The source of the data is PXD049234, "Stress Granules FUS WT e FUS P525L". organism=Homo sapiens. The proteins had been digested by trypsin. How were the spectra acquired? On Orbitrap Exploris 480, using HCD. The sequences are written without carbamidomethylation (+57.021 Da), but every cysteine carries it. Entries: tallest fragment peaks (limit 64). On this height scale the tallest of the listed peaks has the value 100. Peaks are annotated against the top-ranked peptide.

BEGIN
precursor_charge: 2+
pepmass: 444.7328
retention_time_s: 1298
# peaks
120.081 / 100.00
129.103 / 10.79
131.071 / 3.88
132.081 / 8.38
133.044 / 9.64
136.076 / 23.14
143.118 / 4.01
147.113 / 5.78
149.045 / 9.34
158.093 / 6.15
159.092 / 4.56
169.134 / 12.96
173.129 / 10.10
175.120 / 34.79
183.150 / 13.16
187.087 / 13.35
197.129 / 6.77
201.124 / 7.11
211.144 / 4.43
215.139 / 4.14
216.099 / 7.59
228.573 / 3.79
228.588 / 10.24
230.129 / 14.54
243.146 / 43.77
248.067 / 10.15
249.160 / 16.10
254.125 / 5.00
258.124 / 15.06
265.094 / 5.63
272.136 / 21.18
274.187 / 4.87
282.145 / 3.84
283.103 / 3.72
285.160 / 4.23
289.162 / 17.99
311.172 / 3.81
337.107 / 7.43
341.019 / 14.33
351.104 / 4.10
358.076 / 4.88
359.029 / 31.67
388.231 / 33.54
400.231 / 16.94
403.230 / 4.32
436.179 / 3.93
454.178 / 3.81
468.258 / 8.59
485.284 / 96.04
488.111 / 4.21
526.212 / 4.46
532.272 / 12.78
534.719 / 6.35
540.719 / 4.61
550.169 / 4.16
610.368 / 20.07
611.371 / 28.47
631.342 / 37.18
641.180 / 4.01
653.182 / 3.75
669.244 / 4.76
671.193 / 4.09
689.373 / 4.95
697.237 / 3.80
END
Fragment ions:
- 158.093: y1-NH3
- 159.092: W immonium
- 175.120: y1
- 230.129: a2
- 258.124: b2
- 274.187: y2
- 403.230: y3
- 532.272: y4
- 631.342: y5
What it could be:
  AWVEEVR (99%)
Modified residues: none
Calculated mass: 887.4501 Da
Error: +1.0 ppm
Explained intensity: 16%
Bond coverage: 5 of 6
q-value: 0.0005
Precursor neutral mass: 887.451 Da